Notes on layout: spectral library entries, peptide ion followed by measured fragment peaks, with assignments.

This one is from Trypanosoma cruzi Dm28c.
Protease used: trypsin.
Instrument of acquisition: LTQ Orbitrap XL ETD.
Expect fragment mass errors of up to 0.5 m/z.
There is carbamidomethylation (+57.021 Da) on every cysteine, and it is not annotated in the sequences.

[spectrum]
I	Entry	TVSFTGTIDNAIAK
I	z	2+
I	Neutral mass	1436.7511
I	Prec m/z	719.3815
mz, Abund [%], label
493.5, 23, 
500.2, 12, 
508.4, 18, a5
516.5, 13, y5
518.4, 16, 
519.2, 13, 
565.3, 39, a6
566.5, 30, 
567.3, 12, 
583.1, 12, 
587.3, 13, 
589.4, 11, 
601.6, 27, 
606.1, 15, 
610.3, 43, 
611.0, 31, 
613.8, 13, 
619.6, 32, y12++
627.0, 12, 
631.4, 45, y6
632.4, 15, y6 M+1
642.9, 21, 
660.4, 14, 
662.6, 15, 
666.0, 13, 
673.3, 13, 
674.3, 21, 
675.2, 13, 
676.5, 11, 
683.3, 16, 
687.2, 11, 
688.4, 22, 
744.6, 28, y7
845.5, 25, y8
902.5, 100, y9
903.7, 25, 
1003.5, 39, y10
1004.6, 16, y10 M+1
1237.6, 33, y12
1238.7, 21, y12 M+1
Match confidence: 0.99

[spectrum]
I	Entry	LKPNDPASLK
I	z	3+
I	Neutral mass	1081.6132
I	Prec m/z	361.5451
mz, Abund [%], label
129.1, 20, 
207.1, 16, 
219.2, 13, 
225.1, 12, 
241.1, 20, 
242.2, 24, b2 or y2-H2O
258.3, 100, y5++
259.2, 15, 
267.2, 32, 
275.3, 16, 
276.2, 28, 
283.4, 12, 
284.7, 99, b5++
286.0, 18, 
290.2, 16, 
293.4, 16, 
294.4, 13, 
298.2, 14, 
310.3, 13, 
315.4, 31, 
316.2, 36, 
317.3, 23, 
324.4, 16, 
325.3, 26, 
326.2, 14, 
327.2, 33, 
329.5, 19, 
331.3, 14, 
332.2, 18, 
333.2, 41, b6++
334.2, 25, 
335.4, 16, 
413.7, 19, 
418.4, 21, y4
421.4, 88, y8++
485.5, 53, y9++
503.3, 12, 
515.4, 74, y5
516.4, 18, y5 M+1
568.4, 26, b5
Match confidence: 0.98

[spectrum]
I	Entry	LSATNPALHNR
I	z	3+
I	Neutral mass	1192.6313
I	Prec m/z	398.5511
mz, Abund [%], label
173.1, 5, 
201.1, 7, b2
245.2, 4, 
308.2, 2, 
318.8, 8, 
321.1, 3, 
322.5, 2, 
339.4, 2, 
341.3, 3, 
353.2, 5, 
354.3, 8, y6++
355.3, 2, 
358.2, 3, 
362.0, 3, 
363.2, 3, 
366.4, 2, 
367.3, 3, 
368.3, 3, 
369.3, 2, 
370.3, 6, 
371.3, 3, 
411.3, 3, 
426.3, 3, y3
462.0, 17, y8++
464.7, 2, 
465.6, 5, 
487.6, 5, 
488.6, 9, y9-H2O++
493.3, 2, 
497.5, 100, y9++
498.5, 3, 
532.0, 14, y10-H2O++
536.9, 2, 
539.5, 3, y4
541.0, 70, y10++
546.1, 22, 
546.9, 4, 
610.5, 2, y5
664.4, 6, 
707.6, 2, y6
Match confidence: 0.99